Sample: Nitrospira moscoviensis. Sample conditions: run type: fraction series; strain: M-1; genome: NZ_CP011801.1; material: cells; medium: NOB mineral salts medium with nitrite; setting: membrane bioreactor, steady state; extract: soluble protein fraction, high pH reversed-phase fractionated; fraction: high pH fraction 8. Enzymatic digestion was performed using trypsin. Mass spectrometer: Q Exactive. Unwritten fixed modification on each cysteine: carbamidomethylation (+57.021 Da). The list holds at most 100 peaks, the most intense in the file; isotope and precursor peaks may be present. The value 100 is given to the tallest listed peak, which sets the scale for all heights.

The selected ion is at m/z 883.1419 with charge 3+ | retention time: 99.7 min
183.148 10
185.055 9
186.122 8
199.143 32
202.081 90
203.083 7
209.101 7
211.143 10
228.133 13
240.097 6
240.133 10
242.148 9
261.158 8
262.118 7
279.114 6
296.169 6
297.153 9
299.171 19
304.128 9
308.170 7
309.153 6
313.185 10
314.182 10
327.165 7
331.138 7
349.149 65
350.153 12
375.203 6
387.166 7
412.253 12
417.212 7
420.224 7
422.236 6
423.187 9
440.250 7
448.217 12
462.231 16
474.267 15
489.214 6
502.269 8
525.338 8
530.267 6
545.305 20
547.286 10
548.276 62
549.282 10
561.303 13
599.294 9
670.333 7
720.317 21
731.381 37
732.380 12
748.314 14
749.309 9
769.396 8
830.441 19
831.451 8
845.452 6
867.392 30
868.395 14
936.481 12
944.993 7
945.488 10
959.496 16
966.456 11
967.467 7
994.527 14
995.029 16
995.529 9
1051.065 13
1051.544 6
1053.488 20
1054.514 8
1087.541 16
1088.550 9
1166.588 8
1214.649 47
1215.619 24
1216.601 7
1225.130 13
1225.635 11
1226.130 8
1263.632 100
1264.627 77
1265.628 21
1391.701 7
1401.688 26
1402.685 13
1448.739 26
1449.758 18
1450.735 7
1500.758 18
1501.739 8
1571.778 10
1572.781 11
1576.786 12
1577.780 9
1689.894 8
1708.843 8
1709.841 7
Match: VVSNFIVQALQGKPLSVFGDGSQTR
Posterior probability: 0.99
PTMs: none; Formula: C118H191N33O36; Calculated monoisotopic mass: 2646.4129 Da; Mass error: -3.4 ppm; Share of listed intensity explained: 46%; Bonds covered: 15 of 24; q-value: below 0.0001; Protein match: UDP-glucuronate decarboxylase (Uxs, A0A0K2GFL2); Protein's organism: Nitrospira moscoviensis; Order not shown by the fragments: S3-F5, Q8-A9, G19-D20, G21-R25
Explained peaks:
548.276 y_5
720.317 y_7
867.392 y_8
966.456 y_9
1053.488 y_10
1166.588 y_11
1263.632 y_12
1391.701 y_13
1448.739 y_14
1576.786 y_15
1689.894 y_16
845.452 y_16++
944.993 y_18++
994.527 y_19++
1051.065 y_20++
1225.130 y_23++
199.143 b_2
547.286 b_5
936.481 y_18-NH3++
1216.601 y_23-NH3++
530.267 b_5-NH3
299.171 internal-VQA
313.185 internal-QAL
314.182 internal-QGK
375.203 internal-NFI
412.253 internal-IVQA
448.217 internal-VSNF
462.231 internal-SNFI
549.282 y_5 isotope
868.395 y_8 isotope
945.488 y_18++ isotope
967.467 y_9 isotope
995.029 y_19++ isotope
995.529 y_19++ 2nd isotope
1225.635 y_23++ isotope
1226.130 y_23++ 2nd isotope
1264.627 y_12 isotope
1265.628 y_12 2nd isotope
1577.780 y_15 isotope
Another precursor seems to contribute: SNFMAYNIHAVWQQEVWAAVER (3+, m/z 883.76): b_2 202.081, b_3 349.149, y_4 474.267, y_5 545.305, y_6 731.381, y_7 830.441, y_9 1087.541, y_11 1401.688, y_12 1500.758, y_13 1571.778, y_14 1708.843